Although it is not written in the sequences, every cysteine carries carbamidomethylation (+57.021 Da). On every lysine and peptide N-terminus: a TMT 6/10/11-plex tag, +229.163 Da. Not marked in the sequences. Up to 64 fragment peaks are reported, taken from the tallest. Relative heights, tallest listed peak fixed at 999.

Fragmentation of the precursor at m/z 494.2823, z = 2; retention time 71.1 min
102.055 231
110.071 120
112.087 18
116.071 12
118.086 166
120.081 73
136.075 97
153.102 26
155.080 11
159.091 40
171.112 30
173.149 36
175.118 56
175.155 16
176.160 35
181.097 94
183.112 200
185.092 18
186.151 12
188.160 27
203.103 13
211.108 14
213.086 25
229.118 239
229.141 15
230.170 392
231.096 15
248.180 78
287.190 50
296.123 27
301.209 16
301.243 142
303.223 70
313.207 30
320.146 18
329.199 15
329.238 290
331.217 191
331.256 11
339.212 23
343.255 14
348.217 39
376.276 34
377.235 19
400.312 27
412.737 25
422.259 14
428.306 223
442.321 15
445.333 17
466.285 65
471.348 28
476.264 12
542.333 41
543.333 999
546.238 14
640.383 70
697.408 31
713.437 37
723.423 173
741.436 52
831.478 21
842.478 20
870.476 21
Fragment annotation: 102.055 = E immonium, 118.086 = y1, 185.092 = internal DP-28, 203.103 = internal TE-28, 213.086 = internal DP, 229.118 = y2-18, 230.170 = intact tag, 231.096 = internal TE, 301.243 = a1, 329.238 = b1, 400.312 = a2, 428.306 = b2, 543.333 = b3, 640.383 = b4, 713.437 = a5, 723.423 = b5-18, 741.436 = b5, 842.478 = a6, 870.476 = b6
Proposed peptide: VVDPTEV
Assignment confidence: 0.99
Chemical formula: C41[13C]4H75N8[15N]O15
Calculated mass: 986.5487 Da
Matched intensity: 63%
Bond coverage: 6 of 6
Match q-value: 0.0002
Protein match: Thyroxine-binding globulin (SERPINA7, G3MXX2)
Position in protein: 428-434
Organism: Bos taurus

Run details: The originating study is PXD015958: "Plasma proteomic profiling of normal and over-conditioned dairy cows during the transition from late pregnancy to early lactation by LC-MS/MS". The sample comes from Bos taurus. Conditions of this sample: strain: Holstein; material: blood plasma. Peptides were generated by digestion with trypsin. The mass spectrometer used for acquisition was Q Exactive Plus.